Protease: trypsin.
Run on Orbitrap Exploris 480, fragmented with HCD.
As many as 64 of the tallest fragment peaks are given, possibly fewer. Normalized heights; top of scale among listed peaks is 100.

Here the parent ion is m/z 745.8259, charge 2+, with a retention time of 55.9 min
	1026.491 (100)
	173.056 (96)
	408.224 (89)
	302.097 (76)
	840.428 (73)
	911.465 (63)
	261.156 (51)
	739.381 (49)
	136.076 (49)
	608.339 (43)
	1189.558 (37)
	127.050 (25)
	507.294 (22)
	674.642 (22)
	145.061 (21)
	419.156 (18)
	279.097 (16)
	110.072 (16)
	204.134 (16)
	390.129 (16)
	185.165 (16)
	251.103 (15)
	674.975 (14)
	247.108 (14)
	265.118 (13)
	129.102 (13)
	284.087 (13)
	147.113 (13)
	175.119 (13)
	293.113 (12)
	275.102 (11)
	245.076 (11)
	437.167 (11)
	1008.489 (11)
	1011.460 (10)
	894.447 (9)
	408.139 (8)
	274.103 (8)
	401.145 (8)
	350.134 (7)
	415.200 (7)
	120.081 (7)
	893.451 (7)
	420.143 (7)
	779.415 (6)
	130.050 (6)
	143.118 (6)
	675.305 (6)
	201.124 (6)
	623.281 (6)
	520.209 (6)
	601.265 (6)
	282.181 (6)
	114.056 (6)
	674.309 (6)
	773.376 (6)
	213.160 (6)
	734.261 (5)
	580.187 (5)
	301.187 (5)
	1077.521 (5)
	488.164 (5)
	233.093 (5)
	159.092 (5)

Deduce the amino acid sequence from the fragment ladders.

The precursor's neutral mass is 1489.637 Da, given m/z 745.8259 and charge 2+.

Reading from the C-terminal end, the y series starts at water plus a proton (19.018):
y1 147.113: +128.095 = K
y2 204.134: +57.021 = G
y3 261.156: +57.022 = G
y4 408.224: +147.068 = F
y5 507.294: +99.070 = V
y6 608.339: +101.045 = T
y7 739.381: +131.042 = M
y8 840.428: +101.047 = T
y9 911.465: +71.037 = A
y10 1026.491: +115.026 = D
y11 1189.558: +163.067 = Y
MH+ minus the last y ion: 301.09 = a mass that would fit D + W

b series, N-terminal residue first, counted from a proton (1.007):
b2 173.056: +172.049 = a mass that would fit D + G
b3 302.097: +129.041 = E
b5 580.187: +278.090 = a mass that would fit D + Y, or F + M, or M + M(+15.99)

Putting the steps together: {172.049}EYDATMTVFGGK. This is not a full sequence.

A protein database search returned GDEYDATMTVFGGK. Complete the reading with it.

172.049 Da is GD, whose residues add up to 172.048.
Total: 1489.640 Da calculated, 1489.637 Da from the precursor.

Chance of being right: 99%
Annotated peaks: 1026.491 y(10), 173.056 b(2), 408.224 y(4), 302.097 b(3), 840.428 y(8), 911.465 y(9), 261.156 y(3), 739.381 y(7), 136.076 Imm-Y, 608.339 y(6), 1189.558 y(11), 507.294 y(5), 145.061 a(2), 419.156 internal-DATM, 279.097 internal-YD, 204.134 y(2), 390.129 internal-DEY-H2O, 251.103 internal-YD-CO, 265.118 internal-EY-CO, 129.102 y(1)-H2O, 284.087 b(3)-H2O, 147.113 y(1), 293.113 internal-EY, 275.102 internal-EY-H2O, 245.076 internal-DE, 1008.489 y(10)-H2O, 408.139 internal-DEY, 274.103 a(3), 350.134 internal-YDA, 120.081 Imm-F, 893.451 y(9)-H2O, 201.124 internal-TV, 734.261 b(7)-H2O, 580.187 b(5), 233.093 internal-TM